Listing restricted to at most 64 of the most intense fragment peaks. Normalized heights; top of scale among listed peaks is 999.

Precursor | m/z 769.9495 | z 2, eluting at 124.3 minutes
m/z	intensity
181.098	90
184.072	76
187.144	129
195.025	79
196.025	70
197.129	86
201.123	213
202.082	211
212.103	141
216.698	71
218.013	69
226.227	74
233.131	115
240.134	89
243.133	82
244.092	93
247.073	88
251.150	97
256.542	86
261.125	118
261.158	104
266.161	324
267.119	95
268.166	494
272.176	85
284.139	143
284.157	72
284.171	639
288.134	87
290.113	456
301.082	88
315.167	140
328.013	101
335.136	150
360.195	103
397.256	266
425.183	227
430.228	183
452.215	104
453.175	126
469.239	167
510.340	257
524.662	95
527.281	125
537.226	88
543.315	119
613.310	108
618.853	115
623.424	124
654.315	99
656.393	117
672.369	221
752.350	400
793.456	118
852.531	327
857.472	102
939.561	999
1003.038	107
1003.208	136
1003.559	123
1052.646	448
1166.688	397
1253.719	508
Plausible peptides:
#1 ATLSNLSTQLLIHK | very strong
Formula: C68H119N19O21
Error: +1.1 ppm
Matched intensity: 53%
Bond coverage: 9 of 13
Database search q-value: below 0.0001
Protein: Large ribosomal subunit protein bL17 (rplQ, Q8KAJ9)
Protein positions: 19-32
Order not fixed by the main ion series: A1-L3, T8-Q9, H13-K14
Peak annotations:
181.098	90	unassigned
184.072	76	int SN-H2O
187.144	129	unassigned
195.025	79	unassigned
196.025	70	unassigned
197.129	86	unassigned
201.123	213	int LS
202.082	211	int SN
212.103	141	unassigned
216.698	71	unassigned
218.013	69	unassigned
226.227	74	unassigned
233.131	115	unassigned
240.134	89	unassigned
243.133	82	unassigned
244.092	93	unassigned
247.073	88	unassigned
251.150	97	int IH
256.542	86	unassigned
261.125	118	unassigned
261.158	104	unassigned
266.161	324	y2-H2O
267.119	95	unassigned
268.166	494	b3-H2O
272.176	85	unassigned
284.139	143	unassigned
284.157	72	unassigned
284.171	639	y2
288.134	87	unassigned
290.113	456	unassigned
301.082	88	unassigned
315.167	140	int LSN
328.013	101	unassigned
335.136	150	unassigned
360.195	103	unassigned
397.256	266	y3
425.183	227	unassigned
430.228	183	int LSTQ
452.215	104	unassigned
453.175	126	unassigned
469.239	167	b5-H2O
510.340	257	y4
524.662	95	unassigned
527.281	125	unassigned
537.226	88	unassigned
543.315	119	unassigned
613.310	108	unassigned
618.853	115	y11-NH3++
623.424	124	y5
654.315	99	unassigned
656.393	117	unassigned
672.369	221	unassigned
752.350	400	unassigned
793.456	118	unassigned
852.531	327	y7
857.472	102	unassigned
939.561	999	y8
1003.038	107	unassigned
1003.208	136	unassigned
1003.559	123	unassigned
1052.646	448	y9
1166.688	397	y10
1253.719	508	y11

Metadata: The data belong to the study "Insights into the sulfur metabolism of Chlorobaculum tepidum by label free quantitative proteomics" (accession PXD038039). The sample derives from Chlorobaculum tepidum TLS. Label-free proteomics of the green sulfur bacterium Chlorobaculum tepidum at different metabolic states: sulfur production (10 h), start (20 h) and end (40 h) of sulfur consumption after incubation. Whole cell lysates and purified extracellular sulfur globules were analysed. Digestion enzyme: trypsin. The data were collected using HCD fragmentation.